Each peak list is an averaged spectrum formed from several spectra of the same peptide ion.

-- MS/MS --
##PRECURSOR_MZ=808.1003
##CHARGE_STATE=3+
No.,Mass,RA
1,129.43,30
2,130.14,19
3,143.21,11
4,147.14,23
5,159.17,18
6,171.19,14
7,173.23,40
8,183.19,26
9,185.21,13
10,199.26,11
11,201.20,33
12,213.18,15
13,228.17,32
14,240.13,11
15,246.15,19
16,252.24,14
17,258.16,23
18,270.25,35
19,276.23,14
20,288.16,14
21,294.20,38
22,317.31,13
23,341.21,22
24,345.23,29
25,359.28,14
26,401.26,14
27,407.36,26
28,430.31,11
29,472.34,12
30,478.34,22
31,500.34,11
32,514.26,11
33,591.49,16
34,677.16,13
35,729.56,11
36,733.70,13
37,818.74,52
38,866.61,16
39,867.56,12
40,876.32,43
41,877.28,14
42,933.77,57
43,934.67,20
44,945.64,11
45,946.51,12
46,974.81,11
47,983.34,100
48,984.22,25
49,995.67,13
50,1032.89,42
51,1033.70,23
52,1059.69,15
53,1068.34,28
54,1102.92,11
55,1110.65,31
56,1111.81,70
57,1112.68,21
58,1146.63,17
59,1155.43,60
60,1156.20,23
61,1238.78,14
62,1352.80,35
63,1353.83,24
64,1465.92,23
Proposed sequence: ISSAVVDDGLINKDEFQLALFK
Conf.: almost certain, 99%
Theoretical neutral mass: 2421.2791 Da
Intensity explained: 65%
Backbone bonds with an ion: 19 of 21
Order not shown by the fragments: G9-L10, F16-Q17
Explained peaks: y1-NH3 = 130.14 | y1 = 147.14 | a2 = 173.23 | b2-H2O = 183.19 | b2 = 201.20 | b3-H2O = 270.25 | y2-H2O = 276.23 | b3 = 288.16 | y2 = 294.20 | b4-H2O = 341.21 | b4 = 359.28 | y3 = 407.36 | a5 = 430.31 | y4 = 478.34 | y5 = 591.49 | y11²⁺ = 677.16 | y12²⁺ = 733.70 | y14²⁺ = 818.74 | y7 = 866.61 | y15²⁺ = 876.32 | y16²⁺ = 933.77 | y17²⁺ = 983.34 | y8 = 995.67 | y18²⁺ = 1032.89 | y19²⁺ = 1068.34 | y9 = 1110.65 | y20²⁺ = 1111.81 | y21²⁺ = 1155.43 | y10 = 1238.78 | y11 = 1352.80 | y11 isotope = 1353.83 | y12 = 1465.92

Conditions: The sample under study is from Zea mays. The peptide ions were fragmented by HCD. Fragment m/z values are accurate only to about 0.5.